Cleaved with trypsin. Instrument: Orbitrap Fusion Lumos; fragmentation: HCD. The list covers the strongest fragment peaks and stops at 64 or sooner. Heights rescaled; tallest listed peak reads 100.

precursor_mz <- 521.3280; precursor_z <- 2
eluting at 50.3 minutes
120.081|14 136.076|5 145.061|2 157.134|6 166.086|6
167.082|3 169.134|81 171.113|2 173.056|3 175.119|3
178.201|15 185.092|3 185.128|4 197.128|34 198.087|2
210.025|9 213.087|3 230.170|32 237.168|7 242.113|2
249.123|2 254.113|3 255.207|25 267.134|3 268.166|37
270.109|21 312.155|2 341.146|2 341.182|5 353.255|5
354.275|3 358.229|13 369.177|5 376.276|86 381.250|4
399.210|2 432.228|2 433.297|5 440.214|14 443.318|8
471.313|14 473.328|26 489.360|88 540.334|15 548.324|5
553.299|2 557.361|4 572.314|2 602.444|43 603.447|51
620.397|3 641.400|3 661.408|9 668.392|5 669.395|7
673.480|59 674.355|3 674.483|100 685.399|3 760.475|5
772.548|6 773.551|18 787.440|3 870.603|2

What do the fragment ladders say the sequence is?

Precursor: m/z 521.3280; charge: 2+; neutral mass: 1040.641 Da.

y ions, from the C-terminus, starting at water plus a proton (19.018):
y1 376.276: +357.258 = K(+229.16)
y2 489.360: +113.084 = L/I
y3 602.444: +113.084 = L/I
y4 673.480: +71.036 = A
y5 772.548: +99.068 = V
Delta mass, final y ion to intact peptide (MH+): 269.10 = a gap (residues unknown)

The b ions, taken from the N-terminus, build up from a proton (1.007):
b2 173.056: +172.049 = a mass that would fit D + G
b3 270.109: +97.053 = P
b4 369.177: +99.068 = V
b5 440.214: +71.037 = A
b6 553.299: +113.085 = L/I
MH+ - H2O - last b ion: 470.34 = a mass that would fit K(+229.16) + L/I

Reading, N- to C-terminus: [172.049 Da]PVALLK(+229.16) (unresolved stretches are given as masses). Read L as L or I.

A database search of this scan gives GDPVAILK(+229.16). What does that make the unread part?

GD weighs 172.048, for the gap of 172.049.
Calculated mass 1040.643 Da; observed 1040.641 Da.

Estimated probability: 99%
Marked peaks: 489.36 is y2; 376.28 is y1; 673.48 is y4; 602.44 is y3; 268.17 is int PVA; 230.17 is whole tag; 270.11 is b3; 440.21 is b5; 772.55 is y5; 369.18 is b4; 341.18 is a4; 381.25 is int PVAI; 173.06 is b2; 242.11 is a3; 145.06 is a2; 553.30 is b6; 312.16 is int DPV